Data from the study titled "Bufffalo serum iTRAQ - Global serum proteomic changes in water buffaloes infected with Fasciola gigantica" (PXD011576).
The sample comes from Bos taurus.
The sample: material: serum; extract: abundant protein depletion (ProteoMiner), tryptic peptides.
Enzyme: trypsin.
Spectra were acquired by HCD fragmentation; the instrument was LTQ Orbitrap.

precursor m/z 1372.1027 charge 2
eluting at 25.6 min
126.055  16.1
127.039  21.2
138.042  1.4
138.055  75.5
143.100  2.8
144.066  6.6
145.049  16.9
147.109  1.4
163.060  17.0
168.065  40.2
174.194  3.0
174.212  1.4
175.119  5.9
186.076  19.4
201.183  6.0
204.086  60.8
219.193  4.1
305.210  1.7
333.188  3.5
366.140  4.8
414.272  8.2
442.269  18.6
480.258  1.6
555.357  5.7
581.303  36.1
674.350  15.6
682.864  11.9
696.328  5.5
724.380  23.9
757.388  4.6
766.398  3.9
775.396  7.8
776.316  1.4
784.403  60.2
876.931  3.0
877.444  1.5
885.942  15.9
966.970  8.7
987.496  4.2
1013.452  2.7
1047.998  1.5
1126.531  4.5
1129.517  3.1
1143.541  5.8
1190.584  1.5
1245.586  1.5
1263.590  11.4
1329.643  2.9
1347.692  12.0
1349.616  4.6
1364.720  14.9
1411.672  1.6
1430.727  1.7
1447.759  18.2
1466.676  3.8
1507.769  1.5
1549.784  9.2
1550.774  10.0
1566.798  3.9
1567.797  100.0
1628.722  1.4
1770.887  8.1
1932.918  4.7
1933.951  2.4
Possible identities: {"(itraq8)-HLN(HexNAc2Hex6)DTFSAR": 0.90}
Modifications: an iTRAQ 8-plex tag on the N-terminus and an N-glycan of composition HexNAc2Hex6 on N3 | Molecular formula: C104[13C]7H179N20[15N]O58 | Precursor error: +0.0 ppm | Matched intensity: 66% | Cleavages seen: 7 of 8 | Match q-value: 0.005
Matched peaks: 138.055 oxonium HexNAc fragment, 144.066 oxonium HexNAc fragment, 168.065 oxonium HexNAc-2H2O, 175.119 y_1+, 186.076 oxonium HexNAc-H2O, 204.086 oxonium HexNAc, 333.188 y_3+, 366.140 oxonium HexHexNAc, 414.272 a_1+, 442.269 b_1+, 480.258 y_4+, 555.357 b_2+, 581.303 y_5+, 682.864 Y0++, 696.328 y_6+, 784.403 Y1++, 885.942 Y2++, 966.970 Y3++, 1047.998 Y4++, 1364.720 Y0+, 1567.797 Y1+, 1770.887 Y2+, 1932.918 Y3+